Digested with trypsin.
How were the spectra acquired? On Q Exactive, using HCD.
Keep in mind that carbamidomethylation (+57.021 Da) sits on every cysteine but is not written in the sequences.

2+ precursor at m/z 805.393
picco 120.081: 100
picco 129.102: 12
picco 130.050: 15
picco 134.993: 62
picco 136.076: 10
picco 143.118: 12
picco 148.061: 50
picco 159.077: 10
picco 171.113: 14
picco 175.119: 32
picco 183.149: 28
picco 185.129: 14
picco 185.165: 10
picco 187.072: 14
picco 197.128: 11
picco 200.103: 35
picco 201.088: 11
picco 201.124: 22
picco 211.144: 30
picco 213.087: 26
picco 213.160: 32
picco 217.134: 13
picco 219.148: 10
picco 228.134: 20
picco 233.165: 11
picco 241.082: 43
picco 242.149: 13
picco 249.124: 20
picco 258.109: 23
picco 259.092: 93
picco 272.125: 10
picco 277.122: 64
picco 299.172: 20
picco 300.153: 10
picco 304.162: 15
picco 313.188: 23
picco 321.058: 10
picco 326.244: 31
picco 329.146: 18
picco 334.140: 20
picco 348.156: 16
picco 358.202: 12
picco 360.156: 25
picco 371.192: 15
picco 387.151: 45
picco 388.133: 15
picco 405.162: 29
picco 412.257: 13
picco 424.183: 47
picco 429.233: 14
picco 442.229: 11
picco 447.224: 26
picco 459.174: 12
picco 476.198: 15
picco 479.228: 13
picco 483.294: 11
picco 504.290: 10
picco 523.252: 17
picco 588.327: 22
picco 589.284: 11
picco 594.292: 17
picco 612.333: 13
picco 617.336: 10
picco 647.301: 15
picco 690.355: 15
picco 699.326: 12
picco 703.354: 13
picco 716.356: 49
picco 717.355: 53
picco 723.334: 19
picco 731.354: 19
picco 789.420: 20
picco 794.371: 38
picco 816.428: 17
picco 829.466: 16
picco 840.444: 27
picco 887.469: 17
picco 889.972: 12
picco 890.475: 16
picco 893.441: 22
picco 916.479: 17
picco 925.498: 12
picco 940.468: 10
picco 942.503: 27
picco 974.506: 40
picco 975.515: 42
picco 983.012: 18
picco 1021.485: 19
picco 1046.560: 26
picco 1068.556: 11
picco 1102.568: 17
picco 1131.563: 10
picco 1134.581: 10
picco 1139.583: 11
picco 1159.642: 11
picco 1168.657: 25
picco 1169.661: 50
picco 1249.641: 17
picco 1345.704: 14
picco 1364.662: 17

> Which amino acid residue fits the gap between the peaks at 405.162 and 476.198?
Taking the difference yields 71.036, in agreement with alanine (A), residue mass 71.037.

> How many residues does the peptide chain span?
14 residues in total.

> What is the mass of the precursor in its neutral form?
By the relation M = (m/z − 1.00728) × 2, M is 1608.771 Da.

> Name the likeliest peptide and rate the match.
FEFVAEAVQLAQEE, confident

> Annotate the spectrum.
120.08 (imm F), 259.09 (y2-H2O), 277.12 (b2), 148.06 (y1), 424.18 (b3), 387.15 (y3-H2O), 794.37 (b7), 405.16 (y3), 447.22 (EFVA internal), 313.19 (QLA internal), 893.44 (b8), 299.17 (AVQ internal), 249.12 (a2), 723.33 (b6), 329.15 (AQE internal), 594.29 (b5), 523.25 (b4), 388.13 (y3-NH3), 130.05 (y1-H2O), 476.20 (y4), 371.19 (VAEA internal), 412.26 (AVQL internal), 699.33 (y6-H2O), 459.17 (y4-NH3), 442.23 (LAQE internal), 589.28 (y5), 1134.58 (b10), 300.15 (VAE internal), 272.13 (AEA internal)

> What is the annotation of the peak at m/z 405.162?
m/z 405.162 is labelled y3, which refers to the last 3 residues (QEE), charge 1+.

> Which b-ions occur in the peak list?
b2, b3, b4, b5, b6, b7, b8 and b10.

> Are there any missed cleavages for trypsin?
No missed cleavages.